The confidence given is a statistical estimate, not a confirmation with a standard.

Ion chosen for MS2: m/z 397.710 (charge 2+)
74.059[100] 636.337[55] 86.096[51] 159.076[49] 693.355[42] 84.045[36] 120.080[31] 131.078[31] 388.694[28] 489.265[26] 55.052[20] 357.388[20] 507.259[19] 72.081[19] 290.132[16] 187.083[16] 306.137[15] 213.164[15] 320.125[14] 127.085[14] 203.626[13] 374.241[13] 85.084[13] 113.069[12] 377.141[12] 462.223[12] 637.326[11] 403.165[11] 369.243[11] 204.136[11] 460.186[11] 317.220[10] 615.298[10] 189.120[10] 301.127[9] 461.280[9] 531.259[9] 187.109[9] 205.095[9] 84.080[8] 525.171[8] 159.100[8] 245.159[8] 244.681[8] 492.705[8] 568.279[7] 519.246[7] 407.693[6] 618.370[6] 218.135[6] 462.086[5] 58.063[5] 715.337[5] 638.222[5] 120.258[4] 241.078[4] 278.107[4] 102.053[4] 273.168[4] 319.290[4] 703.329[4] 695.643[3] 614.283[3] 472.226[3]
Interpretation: TGFDGLGK
Match probability: 90%
Elemental formula: C35H55N9O12 | Monoisotopic mass: 793.3970 Da | Intensity explained: 39% | Backbone bonds with an ion: 6 of 7 | Stretches of unproven order: G7-K8
Peak assignments:
mz,ion
204.136,y2 +GK
317.220,y3 +L
374.241,y4 +G
489.265,y5 +D
636.337,y6 +F
693.355,y7 +G
159.076,b2 +TG
187.109,y2-NH3
403.165,b4-H2O
460.186,b5-H2O
388.694,precursor-H2O(2+)
320.125,int(GFD)
84.080,immonium K-NH3
86.096,immonium L/I
120.080,immonium F

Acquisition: The biological material was derived from Haloferax mediterranei ATCC 33500. The digest was prepared with trypsin. Ions fragmented via CID.